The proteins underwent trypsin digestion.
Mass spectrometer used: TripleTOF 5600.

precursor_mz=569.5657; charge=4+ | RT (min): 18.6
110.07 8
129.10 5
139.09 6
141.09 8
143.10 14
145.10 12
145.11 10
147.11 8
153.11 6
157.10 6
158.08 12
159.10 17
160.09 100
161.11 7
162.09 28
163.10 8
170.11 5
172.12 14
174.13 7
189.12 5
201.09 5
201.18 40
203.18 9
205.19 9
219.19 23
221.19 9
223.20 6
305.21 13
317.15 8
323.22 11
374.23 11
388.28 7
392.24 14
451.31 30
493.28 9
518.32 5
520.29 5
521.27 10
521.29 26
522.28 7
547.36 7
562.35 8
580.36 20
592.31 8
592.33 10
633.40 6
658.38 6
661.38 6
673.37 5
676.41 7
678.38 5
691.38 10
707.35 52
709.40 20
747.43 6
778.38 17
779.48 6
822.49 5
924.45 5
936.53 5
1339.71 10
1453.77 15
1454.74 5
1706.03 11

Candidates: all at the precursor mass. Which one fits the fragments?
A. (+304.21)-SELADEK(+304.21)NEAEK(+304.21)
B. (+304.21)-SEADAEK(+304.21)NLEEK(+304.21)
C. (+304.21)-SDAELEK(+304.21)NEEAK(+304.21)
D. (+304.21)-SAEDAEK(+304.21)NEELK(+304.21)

(+304.21)-SEADAEK(+304.21)NLEEK(+304.21), option B.

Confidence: 99%
Assignments:
305.21	intact tag
392.24	b1
451.31	y1
521.29	b2
562.35	y2-H2O
580.36	y2
592.33	b3
676.41	y6-NH3^2+
691.38	y3-H2O
707.35	b4
709.40	y3
747.43	int AEK(+304.21)N
778.38	b5
822.49	y4
936.53	y5
1339.71	b7
1453.77	b8